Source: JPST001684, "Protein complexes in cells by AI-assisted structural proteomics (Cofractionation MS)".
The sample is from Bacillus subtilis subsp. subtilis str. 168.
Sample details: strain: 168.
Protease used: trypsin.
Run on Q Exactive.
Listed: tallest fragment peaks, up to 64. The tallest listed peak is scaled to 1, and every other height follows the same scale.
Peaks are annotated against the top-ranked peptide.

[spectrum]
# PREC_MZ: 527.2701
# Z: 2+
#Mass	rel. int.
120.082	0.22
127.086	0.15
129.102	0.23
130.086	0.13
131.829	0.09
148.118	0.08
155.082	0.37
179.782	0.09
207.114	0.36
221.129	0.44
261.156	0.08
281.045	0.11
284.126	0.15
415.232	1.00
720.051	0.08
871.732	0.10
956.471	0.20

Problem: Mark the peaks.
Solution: 261.156 [y(2) +NK]; 415.232 [y(4) +PG]; 956.471 [y(10)]; 155.082 [b(2) +PG]; 284.126 [b(3) +E]; 129.102 [y(1)-H2O]; 130.086 [y(1)-NH3]; 127.086 [a(2)]

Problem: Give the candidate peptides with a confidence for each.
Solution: PGEGGQLPGNK (firm, 99%)

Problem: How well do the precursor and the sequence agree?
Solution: theoretical_mz=527.2698; error=+0.5 ppm.

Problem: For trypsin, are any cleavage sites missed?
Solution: No, none.